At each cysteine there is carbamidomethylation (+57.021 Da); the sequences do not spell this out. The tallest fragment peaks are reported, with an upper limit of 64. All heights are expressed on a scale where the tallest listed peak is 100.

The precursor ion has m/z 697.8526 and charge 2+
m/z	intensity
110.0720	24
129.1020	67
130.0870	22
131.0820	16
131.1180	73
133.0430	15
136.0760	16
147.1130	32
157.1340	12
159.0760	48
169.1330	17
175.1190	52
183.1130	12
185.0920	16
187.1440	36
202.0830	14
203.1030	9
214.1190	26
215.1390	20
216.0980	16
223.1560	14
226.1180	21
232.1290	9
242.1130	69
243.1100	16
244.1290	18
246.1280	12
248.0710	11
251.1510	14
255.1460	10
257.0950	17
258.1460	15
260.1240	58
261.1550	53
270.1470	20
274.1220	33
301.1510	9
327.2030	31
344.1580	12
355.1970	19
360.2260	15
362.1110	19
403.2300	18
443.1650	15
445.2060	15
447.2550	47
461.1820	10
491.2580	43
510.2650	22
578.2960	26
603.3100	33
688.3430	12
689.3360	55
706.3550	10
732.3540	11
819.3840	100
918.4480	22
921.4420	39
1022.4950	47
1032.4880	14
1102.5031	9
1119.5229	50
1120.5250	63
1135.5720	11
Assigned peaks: 147.1130 (y1 +K); 261.1550 (y2 +N); 360.2260 (y3 +V); 447.2550 (y4 +S); 578.2960 (y5 +M); 706.3550 (y6 +Q); 921.4420 (y8 +TN); 1022.4950 (y9 +T); 1135.5720 (y10 +L); 159.0760 (b2 +TG); 260.1240 (b3 +T); 689.3360 (b7); 129.1020 (y1-H2O); 130.0870 (y1-NH3); 244.1290 (y2-NH3); 688.3430 (y6-H2O); 242.1130 (b3-H2O); 355.1970 (b4-H2O); 131.0820 (a2); 232.1290 (a3); 301.1510 (int(SVN)); 344.1580 (int(TNQ)); 445.2060 (int(TTNQ)); 461.1820 (int(NQMS))
Best candidate: TGTLTTNQMSVNK
Assignment confidence: secure
Could also be: none
Mods: none | Share of listed intensity explained: 42% | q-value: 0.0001 | Source protein: Calcium-transporting ATPase (nca-1, Q1K909) | Organism: Neurospora crassa | Observed mass: 1393.691 Da | Order not shown by the fragments: T1-G2, T6-N7

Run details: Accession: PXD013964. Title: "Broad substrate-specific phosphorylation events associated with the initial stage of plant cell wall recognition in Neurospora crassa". organism=Neurospora crassa. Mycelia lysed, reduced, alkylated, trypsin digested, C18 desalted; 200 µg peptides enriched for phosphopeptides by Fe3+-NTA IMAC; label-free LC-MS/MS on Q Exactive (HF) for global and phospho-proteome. Conditions of this sample: strain: FGSC 2489; genotype: wild type; medium: Vogel's salts, pre-grown on 2% sucrose; treatment: glucomannodextrins; dose: 2 mM; time: 2 minute. Digestion protease: trypsin.